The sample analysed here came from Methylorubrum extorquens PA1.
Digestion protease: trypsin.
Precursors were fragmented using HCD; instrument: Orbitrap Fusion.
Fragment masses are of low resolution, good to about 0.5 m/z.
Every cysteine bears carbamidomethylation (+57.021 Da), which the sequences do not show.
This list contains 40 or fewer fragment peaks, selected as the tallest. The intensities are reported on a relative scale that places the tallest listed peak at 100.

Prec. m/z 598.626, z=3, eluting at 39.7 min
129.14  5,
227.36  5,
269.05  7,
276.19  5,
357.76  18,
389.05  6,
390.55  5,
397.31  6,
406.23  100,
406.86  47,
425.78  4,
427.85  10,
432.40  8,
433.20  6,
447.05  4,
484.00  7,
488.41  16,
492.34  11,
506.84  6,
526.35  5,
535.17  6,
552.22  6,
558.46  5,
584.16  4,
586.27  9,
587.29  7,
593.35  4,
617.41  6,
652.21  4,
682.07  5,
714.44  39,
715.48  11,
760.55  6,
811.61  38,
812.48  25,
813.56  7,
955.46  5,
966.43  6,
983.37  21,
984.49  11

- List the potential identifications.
  DCRPGPNGEPPEVLTR
How sure: 0.99

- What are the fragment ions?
  357.76 -> y6++, 406.23 -> y7++, 427.85 -> b8++, 432.40 -> b3, 488.41 -> y4, 492.34 -> b9++, 586.27 -> b5, 617.41 -> y5, 682.07 -> y13++, 714.44 -> y6, 715.48 -> y6 M+1, 811.61 -> y7, 812.48 -> y7 M+1, 966.43 -> b9-NH3, 983.37 -> b9, 984.49 -> b9 M+1

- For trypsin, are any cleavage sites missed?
  No missed sites.

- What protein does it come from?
  NADH-quinone oxidoreductase (KEC54_06145, A0AAX3WHX7), residues 68 to 83; the same sequence is also encoded elsewhere (other genes: 1).